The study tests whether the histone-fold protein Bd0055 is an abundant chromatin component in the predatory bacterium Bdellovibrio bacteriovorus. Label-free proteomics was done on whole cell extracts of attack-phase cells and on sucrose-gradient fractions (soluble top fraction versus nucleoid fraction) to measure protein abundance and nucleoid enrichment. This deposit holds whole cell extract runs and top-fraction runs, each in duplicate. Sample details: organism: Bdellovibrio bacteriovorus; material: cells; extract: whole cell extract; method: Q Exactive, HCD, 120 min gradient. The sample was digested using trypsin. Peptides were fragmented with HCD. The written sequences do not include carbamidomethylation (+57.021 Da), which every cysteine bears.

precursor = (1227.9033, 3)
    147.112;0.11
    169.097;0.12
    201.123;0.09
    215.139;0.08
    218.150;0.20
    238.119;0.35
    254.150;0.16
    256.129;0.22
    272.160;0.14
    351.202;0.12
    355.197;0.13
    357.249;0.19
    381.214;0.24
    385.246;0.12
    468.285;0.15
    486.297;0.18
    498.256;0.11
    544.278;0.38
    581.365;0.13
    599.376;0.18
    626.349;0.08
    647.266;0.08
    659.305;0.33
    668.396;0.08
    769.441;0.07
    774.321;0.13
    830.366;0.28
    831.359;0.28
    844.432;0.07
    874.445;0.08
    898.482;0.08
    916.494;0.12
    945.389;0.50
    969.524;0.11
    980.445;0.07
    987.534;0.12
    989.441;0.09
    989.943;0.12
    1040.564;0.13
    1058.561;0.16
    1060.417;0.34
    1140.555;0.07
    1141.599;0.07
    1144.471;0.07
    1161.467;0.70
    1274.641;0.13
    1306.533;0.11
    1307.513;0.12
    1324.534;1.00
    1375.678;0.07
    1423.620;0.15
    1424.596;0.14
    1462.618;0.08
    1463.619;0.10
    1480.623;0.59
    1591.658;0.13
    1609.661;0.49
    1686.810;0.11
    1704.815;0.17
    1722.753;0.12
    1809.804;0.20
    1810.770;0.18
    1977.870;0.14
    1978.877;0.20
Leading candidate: LTGITLSTEAATDTGGTNPASIEGVYTDN[Deamidated]GNDYYAK
Estimated confidence: likely, 75%
Lower-ranked matches: LTGITLSTEAATDTGGTNPASIEGVYTDNGN[Deamidated]DYYAK [long shot, 20%]
From protein: Flagellin (fliC, P04949)
Position in protein: 200-235
Organism: Escherichia coli
What each peak is, taking the likeliest candidate:
* 147.112 = y1
* 169.097 = int PA
* 201.123 = y2-NH3
* 215.139 = b2
* 218.150 = y2
* 238.119 = int PAS-H2O
* 254.150 = b3-H2O
* 256.129 = int PAS
* 272.160 = b3
* 357.249 = a4
* 381.214 = y3
* 385.246 = b4
* 468.285 = b5-H2O
* 486.297 = b5
* 498.256 = int PASIE
* 544.278 = y4
* 581.365 = b6-H2O
* 599.376 = b6
* 659.305 = y5
* 668.396 = b7-H2O
* 769.441 = b8-H2O
* 830.366 = y7
* 898.482 = b9-H2O
* 916.494 = b9
* 945.389 = y8
* 969.524 = b10-H2O
* 980.445 = y18-H2O++
* 987.534 = b10
* 989.441 = y18++
* 989.943 = y18++ M+1
* 1040.564 = b11-H2O
* 1058.561 = b11
* 1060.417 = y9
* 1141.599 = b12-H2O
* 1161.467 = y10
* 1274.641 = b13
* 1306.533 = y11-H2O
* 1307.513 = y11-NH3
* 1324.534 = y11
* 1375.678 = b14
* 1423.620 = y12
* 1462.618 = y13-H2O
* 1463.619 = y13-H2O M+1
* 1480.623 = y13
* 1591.658 = y14-H2O
* 1609.661 = y14
* 1686.810 = b18-H2O
* 1704.815 = b18
* 1722.753 = y15
* 1809.804 = y16
* 1977.870 = y18
* 1978.877 = y18 M+1